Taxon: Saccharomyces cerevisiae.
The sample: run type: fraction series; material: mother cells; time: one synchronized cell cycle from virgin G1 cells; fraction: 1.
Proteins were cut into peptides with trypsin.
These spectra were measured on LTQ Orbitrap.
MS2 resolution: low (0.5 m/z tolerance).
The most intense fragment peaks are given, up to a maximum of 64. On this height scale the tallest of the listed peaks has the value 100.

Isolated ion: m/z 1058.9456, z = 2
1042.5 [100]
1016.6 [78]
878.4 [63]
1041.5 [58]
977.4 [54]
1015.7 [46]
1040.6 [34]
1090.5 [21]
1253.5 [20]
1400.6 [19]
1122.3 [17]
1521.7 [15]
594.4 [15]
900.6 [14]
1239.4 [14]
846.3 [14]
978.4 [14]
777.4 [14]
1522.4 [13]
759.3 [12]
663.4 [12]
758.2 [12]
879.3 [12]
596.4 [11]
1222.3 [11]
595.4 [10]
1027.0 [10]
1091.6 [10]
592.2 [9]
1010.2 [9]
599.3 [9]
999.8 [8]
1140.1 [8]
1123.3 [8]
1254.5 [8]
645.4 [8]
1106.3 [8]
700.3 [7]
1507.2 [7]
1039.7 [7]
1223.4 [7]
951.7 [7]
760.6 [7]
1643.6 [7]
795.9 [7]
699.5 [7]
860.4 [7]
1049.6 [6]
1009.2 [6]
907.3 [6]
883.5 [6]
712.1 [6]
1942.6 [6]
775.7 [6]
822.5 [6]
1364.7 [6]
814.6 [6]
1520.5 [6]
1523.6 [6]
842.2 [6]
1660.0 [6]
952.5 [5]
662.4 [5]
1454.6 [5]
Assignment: ENDDNEFYIVTNAGC[Carbamidomethyl]AER
Match probability: 99%
Modified residues: carbamidomethylation on C15
Monoisotopic mass: 2115.8804 Da
Precursor mass error: -1.8 ppm
Share of listed intensity explained: 41%
Cleavages seen: 10 of 17
Source protein: Aminomethyltransferase, mitochondrial (GCV1, P48015)
Protein positions: 119-136
Observed mass: 2115.877 Da
Stretches of unproven order: E1-D4, N5-E6, G14-E17
Peaks accounted for: 592.2: y5 | 645.4: y6-H2O | 663.4: y6 | 700.3: b6-NH3 | 759.3: y7-H2O | 777.4: y7 | 822.5: y14(2+) | 846.3: b7-H2O | 860.4: y8-H2O | 878.4: y8 | 879.3: y8 13C | 977.4: y9 | 978.4: y9 13C | 1009.2: b8-H2O | 1010.2: b8-NH3 | 1090.5: y10 | 1091.6: y10 13C | 1122.3: b9-H2O | 1123.3: b9-H2O 13C | 1222.3: b10-NH3 | 1223.4: b10-NH3 13C | 1239.4: b10 | 1253.5: y11 | 1254.5: y11 13C | 1400.6: y12 | 1454.6: b12 | 1643.6: y14 | 1942.6: b17